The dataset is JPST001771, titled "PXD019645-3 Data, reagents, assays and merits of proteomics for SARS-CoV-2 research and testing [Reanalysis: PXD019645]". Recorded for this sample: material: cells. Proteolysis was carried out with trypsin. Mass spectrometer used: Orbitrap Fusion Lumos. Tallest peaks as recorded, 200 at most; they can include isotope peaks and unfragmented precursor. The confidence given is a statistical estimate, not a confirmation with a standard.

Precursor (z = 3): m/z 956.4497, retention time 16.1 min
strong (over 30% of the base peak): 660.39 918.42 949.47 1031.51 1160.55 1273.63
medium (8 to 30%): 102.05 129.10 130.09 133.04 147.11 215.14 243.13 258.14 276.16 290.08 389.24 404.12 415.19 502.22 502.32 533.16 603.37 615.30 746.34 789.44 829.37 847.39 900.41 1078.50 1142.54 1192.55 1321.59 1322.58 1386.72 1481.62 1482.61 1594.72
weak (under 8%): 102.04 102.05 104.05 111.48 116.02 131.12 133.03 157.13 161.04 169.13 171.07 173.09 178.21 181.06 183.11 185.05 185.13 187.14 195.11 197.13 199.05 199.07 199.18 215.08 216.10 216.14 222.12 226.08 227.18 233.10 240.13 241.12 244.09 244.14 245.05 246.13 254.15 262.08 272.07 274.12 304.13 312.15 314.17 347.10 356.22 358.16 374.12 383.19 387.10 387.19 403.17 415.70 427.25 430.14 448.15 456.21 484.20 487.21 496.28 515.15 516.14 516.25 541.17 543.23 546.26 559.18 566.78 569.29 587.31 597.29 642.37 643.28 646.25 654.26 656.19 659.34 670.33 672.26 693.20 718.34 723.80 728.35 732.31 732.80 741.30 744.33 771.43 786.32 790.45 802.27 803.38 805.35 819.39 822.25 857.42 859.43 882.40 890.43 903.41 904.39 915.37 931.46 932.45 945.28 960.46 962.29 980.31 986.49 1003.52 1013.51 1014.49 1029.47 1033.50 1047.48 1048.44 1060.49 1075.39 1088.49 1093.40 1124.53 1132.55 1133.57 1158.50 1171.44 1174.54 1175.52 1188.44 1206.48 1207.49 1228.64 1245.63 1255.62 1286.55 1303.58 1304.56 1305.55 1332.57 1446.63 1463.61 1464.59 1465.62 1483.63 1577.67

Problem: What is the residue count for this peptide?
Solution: Residue count: 24.

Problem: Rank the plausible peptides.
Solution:
1. KEEDIMTALEIIC(cam)ENEC(cam)EGTLLEK	0.99

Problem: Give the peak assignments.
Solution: 102.05 -> imm(E); 104.05 -> imm(M); 129.10 -> y_1-H2O; 130.09 -> y_1-NH3; 133.04 -> imm(C(cam)); 147.11 -> y_1; 157.13 -> internal AL-CO; 173.09 -> internal TA; 185.13 -> internal AL; 187.14 -> internal TL-CO; 197.13 -> internal TL-H2O; 199.18 -> internal II-CO; 215.08 -> internal MT-H2O; 215.14 -> internal TL; 216.10 -> internal EN-CO; 216.14 -> internal TL+i; 226.08 -> internal EN-H2O; 227.18 -> internal II; 233.10 -> internal MT; 240.13 -> b_2-H2O; 241.12 -> b_2-NH3; 243.13 -> internal LE; 244.09 -> internal EN; 244.14 -> internal LE+i; 246.13 -> internal IC(cam)-CO; 258.14 -> b_2; 262.08 -> internal C(cam)E-CO; 272.07 -> internal C(cam)E-H2O; 274.12 -> internal IC(cam); 276.16 -> y_2; 290.08 -> internal C(cam)E; 304.13 -> internal MTA; 314.17 -> internal ALE; 347.10 -> internal C(cam)EG; 356.22 -> internal LEI; 358.16 -> internal EDI; 374.12 -> internal EED; 387.19 -> b_3; 389.24 -> y_3; 403.17 -> internal IC(cam)E; 404.12 -> internal C(cam)EN; 415.19 -> b_7-H2O²⁺; 427.25 -> internal ALEI; 448.15 -> internal C(cam)EGT; 484.20 -> b_4-H2O; 487.21 -> internal EEDI; 502.22 -> b_4; 502.32 -> y_4; 516.25 -> b_9²⁺; 533.16 -> internal C(cam)ENE; 587.31 -> a_5; 597.29 -> b_5-H2O; 603.37 -> y_5; 615.30 -> b_5; 660.39 -> y_6; 718.34 -> a_6; 732.31 -> y_12-H2O²⁺; 732.80 -> y_12-NH3²⁺; 746.34 -> b_6; 771.43 -> y_7-H2O; 789.44 -> y_7; 819.39 -> a_7; 829.37 -> b_7-H2O; 847.39 -> b_7; 890.43 -> a_8; 900.41 -> b_8-H2O; 918.42 -> b_8; 931.46 -> y_8-H2O; 932.45 -> y_8-NH3; 949.47 -> y_8; 1003.52 -> a_9; 1013.51 -> b_9-H2O; 1014.49 -> b_9-NH3; 1031.51 -> b_9; 1060.49 -> y_9-H2O; 1078.50 -> y_9; 1132.55 -> a_10; 1142.54 -> b_10-H2O; 1160.55 -> b_10; 1174.54 -> y_10-H2O; 1175.52 -> y_10-NH3; 1192.55 -> y_10; 1255.62 -> b_11-H2O; 1273.63 -> b_11; 1303.58 -> y_11-H2O; 1304.56 -> y_11-NH3; 1321.59 -> y_11; 1322.58 -> y_11+i; 1386.72 -> b_12; 1463.61 -> y_12-H2O; 1464.59 -> y_12-NH3; 1481.62 -> y_12; 1577.67 -> y_13-NH3; 1594.72 -> y_13

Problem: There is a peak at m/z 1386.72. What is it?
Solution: The peak at m/z 1386.72 is b_12: the first 12 residues (KEEDIMTALEII), charge 1+.

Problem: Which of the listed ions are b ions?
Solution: b2, b3, b4, b5, b6, b7, b8, b9, b10, b11 and b12.

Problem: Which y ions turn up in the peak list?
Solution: y1, y2, y3, y4, y5, y6, y7, y8, y9, y10, y11, y12 and y13.